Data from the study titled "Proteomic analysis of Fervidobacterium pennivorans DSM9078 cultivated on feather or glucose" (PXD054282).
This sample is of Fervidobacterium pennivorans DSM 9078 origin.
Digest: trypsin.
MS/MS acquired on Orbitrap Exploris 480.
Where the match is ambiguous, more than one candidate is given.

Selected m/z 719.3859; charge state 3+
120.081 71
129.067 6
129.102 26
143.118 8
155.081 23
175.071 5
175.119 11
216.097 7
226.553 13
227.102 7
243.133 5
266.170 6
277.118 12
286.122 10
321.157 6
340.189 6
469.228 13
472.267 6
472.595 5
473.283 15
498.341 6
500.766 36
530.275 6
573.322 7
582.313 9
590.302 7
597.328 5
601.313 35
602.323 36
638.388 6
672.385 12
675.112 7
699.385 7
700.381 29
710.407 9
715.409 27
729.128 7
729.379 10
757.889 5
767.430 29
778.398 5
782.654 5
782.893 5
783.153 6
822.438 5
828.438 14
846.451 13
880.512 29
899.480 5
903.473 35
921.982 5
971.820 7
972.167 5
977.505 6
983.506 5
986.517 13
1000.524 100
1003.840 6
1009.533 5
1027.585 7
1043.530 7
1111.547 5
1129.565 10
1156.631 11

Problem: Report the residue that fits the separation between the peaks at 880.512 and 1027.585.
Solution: The observed gap, 147.073, agrees with the residue mass of phenylalanine (F), 147.068.

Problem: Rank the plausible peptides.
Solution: GIKPEIEIFEPGMIENALR (confidence 0.99)

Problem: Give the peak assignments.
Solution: 120.081 is immonium F, 143.118 is a2, 155.081 is internal-PG, 175.119 is y1, 227.102 is internal-PE, 243.133 is internal-EI, 277.118 is internal-FE, 286.122 is internal-PGM, 340.189 is internal-PEI, 469.228 is internal-PEIE, 473.283 is y4, 500.766 is y9²⁺, 582.313 is internal-PEIEI, 602.323 is y5, 638.388 is b6, 700.381 is y18³⁺, 715.409 is y6, 729.379 is internal-PEIEIF, 767.430 is b7, 828.438 is y7-H2O, 846.451 is y7, 880.512 is b8, 903.473 is y8, 983.506 is y9-NH3, 1000.524 is y9, 1027.585 is b9, 1111.547 is y10-H2O, 1129.565 is y10, 1156.631 is b10